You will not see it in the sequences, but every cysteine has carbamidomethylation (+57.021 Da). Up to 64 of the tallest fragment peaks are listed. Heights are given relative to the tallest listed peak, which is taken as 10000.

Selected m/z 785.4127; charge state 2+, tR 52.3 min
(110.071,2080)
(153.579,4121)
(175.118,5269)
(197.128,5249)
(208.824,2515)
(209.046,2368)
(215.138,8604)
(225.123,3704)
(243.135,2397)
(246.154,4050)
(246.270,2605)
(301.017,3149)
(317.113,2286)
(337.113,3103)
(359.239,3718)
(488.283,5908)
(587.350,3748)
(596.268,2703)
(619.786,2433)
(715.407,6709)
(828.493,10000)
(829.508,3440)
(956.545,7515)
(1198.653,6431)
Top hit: ELENQQLQVEIAR (prob. 99%)
PTMs: none
Elemental formula: C66H112N20O24
Error: -3.2 ppm
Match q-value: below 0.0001
Protein: Uncharacterized protein (NITMOv2_3138, A0A0K2GG02)
Observed mass: 1568.811 Da
Order not fixed by the main ion series: E1-L2, N4-Q5
Interpreted peaks: 175.118 is y1, 215.138 is a2, 225.123 is b2-H2O, 243.135 is b2, 246.154 is y2, 359.239 is y3, 488.283 is y4, 587.350 is y5, 596.268 is b5-H2O, 715.407 is y6, 828.493 is y7, 956.545 is y8, 1198.653 is y10

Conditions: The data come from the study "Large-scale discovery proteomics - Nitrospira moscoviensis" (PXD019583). Sample source (organism): Nitrospira moscoviensis. The sample: run type: fraction series; strain: M-1; genome: NZ_CP011801.1; material: cells; medium: NOB mineral salts medium with nitrite; setting: membrane bioreactor, steady state; extract: soluble protein fraction, high pH reversed-phase fractionated; fraction: high pH fraction 8. The peptides result from digestion with trypsin. These spectra were measured on Q Exactive.